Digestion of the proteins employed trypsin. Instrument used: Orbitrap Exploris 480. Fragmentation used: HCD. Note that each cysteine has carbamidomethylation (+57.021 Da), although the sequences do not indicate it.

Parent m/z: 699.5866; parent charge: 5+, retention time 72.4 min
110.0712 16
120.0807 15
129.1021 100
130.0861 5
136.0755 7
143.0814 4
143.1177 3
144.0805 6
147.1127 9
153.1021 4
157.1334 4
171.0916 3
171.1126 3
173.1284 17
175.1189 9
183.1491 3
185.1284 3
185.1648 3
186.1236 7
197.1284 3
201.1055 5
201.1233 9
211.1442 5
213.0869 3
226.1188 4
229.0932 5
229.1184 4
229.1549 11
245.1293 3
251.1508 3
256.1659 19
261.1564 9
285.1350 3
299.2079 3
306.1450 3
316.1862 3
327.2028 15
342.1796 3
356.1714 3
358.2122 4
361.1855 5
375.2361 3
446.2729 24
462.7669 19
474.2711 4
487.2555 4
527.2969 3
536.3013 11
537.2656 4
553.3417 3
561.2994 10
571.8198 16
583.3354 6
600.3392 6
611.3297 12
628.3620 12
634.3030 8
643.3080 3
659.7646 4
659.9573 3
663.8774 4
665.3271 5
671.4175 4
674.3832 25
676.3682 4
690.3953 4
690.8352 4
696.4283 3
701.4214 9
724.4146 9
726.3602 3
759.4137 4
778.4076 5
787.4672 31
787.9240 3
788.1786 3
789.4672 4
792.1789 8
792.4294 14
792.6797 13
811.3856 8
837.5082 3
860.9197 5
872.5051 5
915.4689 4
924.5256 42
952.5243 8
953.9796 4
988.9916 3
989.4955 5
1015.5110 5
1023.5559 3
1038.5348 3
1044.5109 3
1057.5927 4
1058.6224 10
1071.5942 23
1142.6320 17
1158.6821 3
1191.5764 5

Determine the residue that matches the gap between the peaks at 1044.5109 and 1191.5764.
The match is phenylalanine (F): gap 147.0655, residue mass 147.0684.

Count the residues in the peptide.
Length: 31 residues.

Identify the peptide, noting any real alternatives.
SLKPMLGKIHTVLVAGKVGEMIFEHLQFENK
Probability: 99%
Other candidates: n/a

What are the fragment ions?
  110.07 H immonium
  120.08 F immonium
  129.10 y1-H2O
  130.09 y1-NH3
  147.11 y1
  173.13 a2
  201.12 b2
  261.16 y2
  537.27 y4
  665.33 y5
  701.42 b13-NH3^2+
  778.41 y6
  811.39 y13^2+
  837.51 b8-H2O
  860.92 y14^2+
  915.47 y7
  988.99 y17^2+
  989.50 y17^2+ isotope
  1023.56 y27^3+
  1038.53 y18^2+
  1044.51 y8
  1191.58 y9

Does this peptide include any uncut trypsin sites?
Number missed: 2, directly after K8 and K17.

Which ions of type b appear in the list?
b2.

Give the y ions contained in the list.
y1, y2, y4, y5, y6, y7, y8, y9, y13, y14, y17, y18 and y27.

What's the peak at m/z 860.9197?
m/z 860.9197, ion y14^2+, the last 14 residues (VGEMIFEHLQFENK), charge 2+.